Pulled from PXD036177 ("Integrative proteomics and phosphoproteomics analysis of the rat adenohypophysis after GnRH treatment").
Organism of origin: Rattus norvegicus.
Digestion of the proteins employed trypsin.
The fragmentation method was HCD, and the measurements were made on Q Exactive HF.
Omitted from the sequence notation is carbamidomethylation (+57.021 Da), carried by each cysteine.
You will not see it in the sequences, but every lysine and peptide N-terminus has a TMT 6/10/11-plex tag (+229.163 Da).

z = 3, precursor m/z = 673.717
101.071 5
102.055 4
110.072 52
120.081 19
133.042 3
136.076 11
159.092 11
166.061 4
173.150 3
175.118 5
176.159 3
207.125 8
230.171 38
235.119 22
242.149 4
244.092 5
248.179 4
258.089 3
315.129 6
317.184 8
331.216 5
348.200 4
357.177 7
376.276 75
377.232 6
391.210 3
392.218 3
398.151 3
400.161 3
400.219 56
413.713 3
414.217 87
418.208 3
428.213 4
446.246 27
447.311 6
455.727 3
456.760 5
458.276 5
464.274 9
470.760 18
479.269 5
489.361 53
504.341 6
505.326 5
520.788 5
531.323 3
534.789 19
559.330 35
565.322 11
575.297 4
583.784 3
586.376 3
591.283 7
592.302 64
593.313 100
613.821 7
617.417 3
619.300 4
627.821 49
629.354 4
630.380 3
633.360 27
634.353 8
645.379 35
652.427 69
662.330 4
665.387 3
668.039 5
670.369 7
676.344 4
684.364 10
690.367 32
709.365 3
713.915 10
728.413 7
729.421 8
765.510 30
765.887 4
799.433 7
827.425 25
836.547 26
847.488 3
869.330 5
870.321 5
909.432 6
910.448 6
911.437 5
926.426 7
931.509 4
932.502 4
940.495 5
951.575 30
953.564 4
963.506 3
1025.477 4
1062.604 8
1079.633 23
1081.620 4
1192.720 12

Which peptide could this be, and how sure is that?
FSEPHLQDALYLK
Certainty: 99%

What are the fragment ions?
101.071 -> Imm-Q, 102.055 -> Imm-E, 110.072 -> Imm-H, 120.081 -> Imm-F, 136.076 -> Imm-Y, 207.125 -> PH-CO internal, 230.171 -> intact tag, 235.119 -> PH internal, 242.149 -> LQ internal, 244.092 -> QD internal, 315.129 -> QDA internal, 357.177 -> LQD internal, 376.276 -> y1+, 414.217 -> b5++, 428.213 -> LQDA internal, 464.274 -> b2+, 470.760 -> b6++, 489.361 -> y2+, 534.789 -> b7++, 565.322 -> a3+, 575.297 -> b3-H2O+, 583.784 -> b8-NH3++, 592.302 -> b8++, 593.313 -> b3+, 619.300 -> b9-NH3++, 627.821 -> b9++, 652.427 -> y3+, 662.330 -> PHLQDA internal, 665.387 -> y9++, 668.039 -> precursor-NH3+++, 684.364 -> b10++, 690.367 -> b4+, 713.915 -> y10++, 765.510 -> y4+, 765.887 -> b11++, 799.433 -> a5+, 827.425 -> b5+, 836.547 -> y5+, 951.575 -> y6+, 1062.604 -> y7-NH3+, 1079.633 -> y7+, 1192.720 -> y8+

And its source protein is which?
GPI-N-acetylgalactosamine transferase PGAP4 (Pgap4, Q5EB73), residues 232 to 244.